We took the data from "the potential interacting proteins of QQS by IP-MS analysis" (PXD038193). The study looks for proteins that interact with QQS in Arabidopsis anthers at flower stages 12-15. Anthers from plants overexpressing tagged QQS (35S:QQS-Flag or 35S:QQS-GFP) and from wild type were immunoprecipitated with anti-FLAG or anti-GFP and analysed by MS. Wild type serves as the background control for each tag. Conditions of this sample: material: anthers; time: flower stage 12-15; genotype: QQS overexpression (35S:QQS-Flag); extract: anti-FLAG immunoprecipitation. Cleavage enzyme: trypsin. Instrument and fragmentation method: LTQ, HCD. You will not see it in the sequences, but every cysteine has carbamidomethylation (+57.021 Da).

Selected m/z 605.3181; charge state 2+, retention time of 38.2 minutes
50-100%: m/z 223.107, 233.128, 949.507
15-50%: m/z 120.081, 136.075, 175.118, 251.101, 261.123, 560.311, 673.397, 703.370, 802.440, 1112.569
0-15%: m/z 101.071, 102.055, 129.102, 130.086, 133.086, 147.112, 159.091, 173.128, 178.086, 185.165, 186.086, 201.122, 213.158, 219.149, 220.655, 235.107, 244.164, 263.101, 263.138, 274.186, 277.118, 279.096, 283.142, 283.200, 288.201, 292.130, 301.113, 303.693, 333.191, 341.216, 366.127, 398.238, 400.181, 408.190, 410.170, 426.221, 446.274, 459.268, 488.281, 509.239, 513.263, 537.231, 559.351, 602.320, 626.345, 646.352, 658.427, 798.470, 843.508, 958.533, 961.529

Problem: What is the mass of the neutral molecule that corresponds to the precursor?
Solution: 1208.622 Da, which is the difference m/z − 1.00728 multiplied by 2.

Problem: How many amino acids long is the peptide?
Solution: 10 amino acid residues.

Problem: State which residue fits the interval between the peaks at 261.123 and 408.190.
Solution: The gap comes to 147.067. The residue that fits is phenylalanine (F), residue mass 147.068.

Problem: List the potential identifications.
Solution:
- PYFELTNAVR 0.99

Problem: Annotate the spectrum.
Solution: {"imm E": 102.055, "imm F": 120.081, "imm Y": 136.075, "y1": 175.118, "NA internal": 186.086, "a2": 233.128, "b2": 261.123, "y2": 274.186, "FE internal": 277.118, "b3": 408.190, "y4": 459.268, "a4": 509.239, "b4": 537.231, "y5": 560.311, "y6": 673.397, "y7": 802.440, "y8": 949.507, "y9": 1112.569}